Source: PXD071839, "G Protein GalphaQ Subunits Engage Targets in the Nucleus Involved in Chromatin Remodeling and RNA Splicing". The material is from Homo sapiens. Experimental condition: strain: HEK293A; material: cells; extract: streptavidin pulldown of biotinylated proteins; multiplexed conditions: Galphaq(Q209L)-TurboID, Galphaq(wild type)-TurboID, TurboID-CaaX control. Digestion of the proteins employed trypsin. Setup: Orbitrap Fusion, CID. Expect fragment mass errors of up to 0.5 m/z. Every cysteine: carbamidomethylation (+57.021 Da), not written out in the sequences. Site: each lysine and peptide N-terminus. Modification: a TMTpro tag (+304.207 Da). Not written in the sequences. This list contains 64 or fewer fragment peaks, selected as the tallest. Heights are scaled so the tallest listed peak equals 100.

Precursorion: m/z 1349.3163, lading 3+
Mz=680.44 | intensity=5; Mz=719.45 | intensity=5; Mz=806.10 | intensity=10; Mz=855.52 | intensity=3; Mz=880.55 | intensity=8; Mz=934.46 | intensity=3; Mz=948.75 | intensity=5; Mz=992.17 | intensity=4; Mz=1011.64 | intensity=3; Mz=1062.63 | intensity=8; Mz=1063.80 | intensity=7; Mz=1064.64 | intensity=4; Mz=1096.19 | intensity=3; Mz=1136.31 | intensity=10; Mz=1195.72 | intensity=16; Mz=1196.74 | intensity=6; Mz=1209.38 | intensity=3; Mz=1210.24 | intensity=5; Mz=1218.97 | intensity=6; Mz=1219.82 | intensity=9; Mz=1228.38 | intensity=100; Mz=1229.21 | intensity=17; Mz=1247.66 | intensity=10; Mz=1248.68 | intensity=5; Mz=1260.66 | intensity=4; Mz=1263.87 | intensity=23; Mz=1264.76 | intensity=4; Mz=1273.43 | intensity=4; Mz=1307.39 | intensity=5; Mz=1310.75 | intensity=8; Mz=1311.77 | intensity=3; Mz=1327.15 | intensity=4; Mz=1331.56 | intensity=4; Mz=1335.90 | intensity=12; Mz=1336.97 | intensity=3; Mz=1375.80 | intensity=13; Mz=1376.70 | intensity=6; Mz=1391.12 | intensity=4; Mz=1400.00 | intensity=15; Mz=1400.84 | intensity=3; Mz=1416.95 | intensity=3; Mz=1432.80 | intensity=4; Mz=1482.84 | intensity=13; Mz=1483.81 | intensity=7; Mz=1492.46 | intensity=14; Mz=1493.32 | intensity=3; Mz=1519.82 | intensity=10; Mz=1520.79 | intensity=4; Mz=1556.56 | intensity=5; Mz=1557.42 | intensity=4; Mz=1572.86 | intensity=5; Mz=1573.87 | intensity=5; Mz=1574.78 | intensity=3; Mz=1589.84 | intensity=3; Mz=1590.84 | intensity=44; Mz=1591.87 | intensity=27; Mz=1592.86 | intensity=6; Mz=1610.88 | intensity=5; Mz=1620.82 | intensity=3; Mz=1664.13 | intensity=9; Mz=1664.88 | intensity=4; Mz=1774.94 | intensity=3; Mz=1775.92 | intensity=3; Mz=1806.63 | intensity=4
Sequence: EEGVSQQGQGAGSAPSGSGSSWVQGDDPSMSLTQK picked at isotope +1
ID confidence: 35%
Close rivals: EEGVSQQGQ[Deamidated]GAGSAPSGSGSSWVQGDDPSMSLTQK, probability 30%; EEGVSQQ[Deamidated]GQGAGSAPSGSGSSWVQGDDPSMSLTQK, probability 10%; something unlisted, probability 25%
Labelled peaks (top candidate): 680.44 = y3 | 719.45 = b4 | 806.10 = y12 2+ | 855.52 = y13 2+ | 880.55 = y5 | 934.46 = b6 | 992.17 = y15 2+ | 1011.64 = y6 | 1062.63 = b7 | 1136.31 = y19 2+ | 1195.72 = y8 | 1196.74 = y8 isotope | 1228.38 = y21 2+ | 1247.66 = b9 | 1248.68 = b9 isotope | 1263.87 = y22 2+ | 1307.39 = y23 2+ | 1310.75 = y9 | 1311.77 = y9 isotope | 1335.90 = y24 2+ | 1375.80 = b11 | 1376.70 = b11 isotope | 1400.00 = y26 2+ | 1432.80 = b12 | 1482.84 = y11 | 1483.81 = y11 isotope | 1492.46 = y28 2+ | 1519.82 = b13 | 1520.79 = b13 isotope | 1572.86 = b14-H2O | 1573.87 = b14-NH3 | 1574.78 = b14-NH3 isotope | 1590.84 = b14 | 1591.87 = b14 isotope | 1610.88 = y12 | 1664.13 = y31 2+ | 1774.94 = b16 | 1775.92 = b16 isotope | 1806.63 = y34 2+